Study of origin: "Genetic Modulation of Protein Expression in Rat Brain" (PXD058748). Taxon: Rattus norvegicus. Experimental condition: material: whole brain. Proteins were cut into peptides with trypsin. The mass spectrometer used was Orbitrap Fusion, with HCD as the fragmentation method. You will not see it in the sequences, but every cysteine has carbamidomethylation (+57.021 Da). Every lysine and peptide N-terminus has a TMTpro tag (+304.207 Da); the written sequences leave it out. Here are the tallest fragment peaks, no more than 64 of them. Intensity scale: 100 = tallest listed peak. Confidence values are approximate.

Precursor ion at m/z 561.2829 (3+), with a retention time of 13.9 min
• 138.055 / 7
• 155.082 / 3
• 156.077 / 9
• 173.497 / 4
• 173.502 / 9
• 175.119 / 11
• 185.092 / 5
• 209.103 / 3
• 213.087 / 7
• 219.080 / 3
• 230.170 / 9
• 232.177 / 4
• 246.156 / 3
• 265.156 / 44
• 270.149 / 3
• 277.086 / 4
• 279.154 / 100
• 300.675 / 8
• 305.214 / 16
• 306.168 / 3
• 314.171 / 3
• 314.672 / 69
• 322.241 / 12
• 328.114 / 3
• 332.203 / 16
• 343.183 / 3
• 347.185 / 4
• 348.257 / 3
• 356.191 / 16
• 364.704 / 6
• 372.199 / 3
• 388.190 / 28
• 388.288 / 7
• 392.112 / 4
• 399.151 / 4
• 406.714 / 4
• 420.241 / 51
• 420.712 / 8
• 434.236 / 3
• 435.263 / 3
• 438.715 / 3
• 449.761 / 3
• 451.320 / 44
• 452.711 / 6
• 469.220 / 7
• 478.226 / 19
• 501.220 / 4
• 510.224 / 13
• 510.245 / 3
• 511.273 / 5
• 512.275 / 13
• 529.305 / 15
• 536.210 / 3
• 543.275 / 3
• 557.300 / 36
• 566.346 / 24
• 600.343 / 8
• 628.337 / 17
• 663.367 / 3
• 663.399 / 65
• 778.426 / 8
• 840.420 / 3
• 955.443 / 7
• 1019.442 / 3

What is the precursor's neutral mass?
Computed: 1680.827 Da. Method: (m/z − 1.00728) × 3.

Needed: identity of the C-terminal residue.
K (lysine).

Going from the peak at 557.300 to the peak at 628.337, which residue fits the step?
With a residue mass of 71.037, alanine (A) matches the gap of 71.037.

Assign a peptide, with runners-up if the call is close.
* DHAM[+15.9949]EDPDK (near certain)

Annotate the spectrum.
185.092	int(DP-CO)
209.103	int(HA)
213.087	int(DP)
219.080	int(AM[+15.9949])
270.149	b2-H2O++
277.086	int(M[+15.9949]E)
279.154	b2++
305.214	tag ion
314.672	b3++
328.114	int(DPD)
332.203	y3++
388.190	b4++
392.112	int(M[+15.9949]ED)
420.241	b1
451.320	y1
452.711	b5++
501.220	b6-H2O++
510.224	b6++
529.305	a2
557.300	b2
566.346	y2
600.343	a3
628.337	b3
663.399	y3
778.426	y4
840.420	b5-CH4SO
955.443	b6-CH4SO
1019.442	b6

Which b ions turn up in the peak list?
b1, b2, b3, b4, b5 and b6.

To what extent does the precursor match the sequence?
A theoretical m/z of 561.2831 puts the error at -0.3 ppm.

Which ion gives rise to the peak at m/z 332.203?
Peak m/z 332.203 -> y3++: the last 3 residues (PDK), charge 2+.